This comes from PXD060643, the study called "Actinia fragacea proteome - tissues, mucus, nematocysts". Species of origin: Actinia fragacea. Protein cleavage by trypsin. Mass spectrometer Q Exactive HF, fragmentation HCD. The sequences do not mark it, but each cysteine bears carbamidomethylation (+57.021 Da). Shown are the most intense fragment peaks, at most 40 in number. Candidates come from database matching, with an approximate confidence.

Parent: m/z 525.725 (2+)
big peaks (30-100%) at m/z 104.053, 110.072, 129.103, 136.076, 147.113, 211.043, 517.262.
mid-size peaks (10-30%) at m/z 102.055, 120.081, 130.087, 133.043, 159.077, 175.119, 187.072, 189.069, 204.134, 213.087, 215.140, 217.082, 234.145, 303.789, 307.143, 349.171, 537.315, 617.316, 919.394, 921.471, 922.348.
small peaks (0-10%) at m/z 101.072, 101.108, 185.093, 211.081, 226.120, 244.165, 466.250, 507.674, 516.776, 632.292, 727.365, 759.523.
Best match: MGETDPADSK
Confidence: almost certain, 99%
Modifications: none; Elemental formula: C41H67N11O19S; Calculated mass: 1049.4335 Da; Bonds covered: 7 of 9; Source protein: Nucleoside diphosphate kinase (LOC116296968, A0A6P8I8H1); Location: 92-101; Precursor neutral mass: 1049.435 Da; Specificity: one end was not made by the enzyme; Stretches of unproven order: E3-T4, P6-A7
Fragment annotation:
* 129.103 = y1-H2O
* 517.262 = y5
* 104.053 = immonium M
* 147.113 = y1
* 919.394 = y9
* 130.087 = y1-NH3
* 102.055 = immonium E
* 349.171 = y3
* 234.145 = y2
* 189.069 = b2
* 101.108 = immonium K
* 632.292 = y6